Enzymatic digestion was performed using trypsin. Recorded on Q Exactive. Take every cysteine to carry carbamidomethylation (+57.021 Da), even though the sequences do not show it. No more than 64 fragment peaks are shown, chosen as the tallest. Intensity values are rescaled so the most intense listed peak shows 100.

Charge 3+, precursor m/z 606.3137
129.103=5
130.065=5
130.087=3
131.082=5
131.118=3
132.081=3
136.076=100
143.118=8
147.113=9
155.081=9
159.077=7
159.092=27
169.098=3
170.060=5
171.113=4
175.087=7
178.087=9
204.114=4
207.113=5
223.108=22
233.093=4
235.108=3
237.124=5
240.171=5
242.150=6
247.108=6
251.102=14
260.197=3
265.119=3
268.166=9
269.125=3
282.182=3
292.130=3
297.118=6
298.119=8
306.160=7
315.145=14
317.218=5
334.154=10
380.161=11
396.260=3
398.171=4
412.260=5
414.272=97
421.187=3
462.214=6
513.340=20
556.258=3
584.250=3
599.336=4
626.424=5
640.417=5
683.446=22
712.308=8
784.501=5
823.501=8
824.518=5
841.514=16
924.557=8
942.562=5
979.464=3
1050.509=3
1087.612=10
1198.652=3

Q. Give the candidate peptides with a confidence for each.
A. YSFWQYTGTGIVPGIK
Probability correct: 0.99

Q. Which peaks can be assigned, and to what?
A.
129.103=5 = y1-H2O
130.065=5 = unassigned
130.087=3 = y1-NH3
131.082=5 = internal TG-CO
131.118=3 = unassigned
132.081=3 = unassigned
136.076=100 = imm Y
143.118=8 = internal GI-CO
147.113=9 = y1
155.081=9 = internal PG
159.077=7 = internal TG
159.092=27 = imm W
169.098=3 = unassigned
170.060=5 = unassigned
171.113=4 = internal GI
175.087=7 = unassigned
178.087=9 = unassigned
204.114=4 = unassigned
207.113=5 = internal SF-CO
223.108=22 = a2
233.093=4 = b2-H2O
235.108=3 = internal SF
237.124=5 = internal YT-CO
240.171=5 = unassigned
242.150=6 = unassigned
247.108=6 = internal YT-H2O
251.102=14 = b2
260.197=3 = y2
265.119=3 = internal YT
268.166=9 = internal PGI
269.125=3 = unassigned
282.182=3 = unassigned
292.130=3 = internal QY
297.118=6 = unassigned
298.119=8 = unassigned
306.160=7 = internal FW-CO
315.145=14 = internal WQ
317.218=5 = y3
334.154=10 = internal FW
380.161=11 = b3-H2O
396.260=3 = y4-H2O
398.171=4 = b3
412.260=5 = y9-H2O²⁺
414.272=97 = y4
421.187=3 = internal SFW
462.214=6 = internal FWQ
513.340=20 = y5
556.258=3 = a4
584.250=3 = b4
599.336=4 = unassigned
626.424=5 = y6
640.417=5 = unassigned
683.446=22 = y7
712.308=8 = b5
784.501=5 = unassigned
823.501=8 = y9-H2O
824.518=5 = unassigned
841.514=16 = y9
924.557=8 = y10-H2O
942.562=5 = y10
979.464=3 = unassigned
1050.509=3 = unassigned
1087.612=10 = y11-H2O
1198.652=3 = unassigned

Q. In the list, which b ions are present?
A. b2, b3, b4 and b5.

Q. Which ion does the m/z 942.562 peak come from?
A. At m/z 942.562 the ion is y10, which denotes the last 10 residues (TGTGIVPGIK), charge 1+.